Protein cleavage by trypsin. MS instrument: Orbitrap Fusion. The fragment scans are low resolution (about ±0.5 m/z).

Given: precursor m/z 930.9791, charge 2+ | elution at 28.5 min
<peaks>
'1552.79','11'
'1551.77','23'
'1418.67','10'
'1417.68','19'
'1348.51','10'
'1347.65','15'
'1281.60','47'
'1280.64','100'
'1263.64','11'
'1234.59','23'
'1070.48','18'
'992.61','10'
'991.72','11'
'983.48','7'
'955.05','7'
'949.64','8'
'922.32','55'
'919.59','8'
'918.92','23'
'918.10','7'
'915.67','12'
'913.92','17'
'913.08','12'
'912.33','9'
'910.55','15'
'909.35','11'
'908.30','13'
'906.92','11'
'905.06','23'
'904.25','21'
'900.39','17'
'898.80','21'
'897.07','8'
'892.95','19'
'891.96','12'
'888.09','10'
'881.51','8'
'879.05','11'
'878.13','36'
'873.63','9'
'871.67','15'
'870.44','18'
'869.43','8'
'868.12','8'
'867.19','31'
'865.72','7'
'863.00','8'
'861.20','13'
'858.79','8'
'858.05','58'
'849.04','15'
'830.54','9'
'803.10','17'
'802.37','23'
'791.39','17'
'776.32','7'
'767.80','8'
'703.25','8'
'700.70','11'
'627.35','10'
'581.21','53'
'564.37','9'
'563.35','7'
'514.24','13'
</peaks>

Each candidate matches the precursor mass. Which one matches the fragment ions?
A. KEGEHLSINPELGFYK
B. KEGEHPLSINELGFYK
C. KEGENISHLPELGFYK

B, namely KEGEHPLSINELGFYK. Matches (b and y ions) = 13 for A, 19 for B and 11 for C.

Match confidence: confident
Explained peaks:
mz,ion
1280.64,y11
858.05,b15(2+) or y15-H2O(2+)
922.32,precursor-H2O(2+)
581.21,b5
1281.60,y11 M+1
867.19,y15(2+)
802.37,y14(2+)
1234.59,b11
1551.77,b14
1417.68,y12
1070.48,y9
870.44,y7
791.39,b7
1347.65,b12
514.24,y4
1263.64,y11-NH3
1552.79,b14 M+1
627.35,y5
1418.67,y12 M+1
1348.51,b12 M+1
776.32,b14(2+)
983.48,y8
563.35,b5-H2O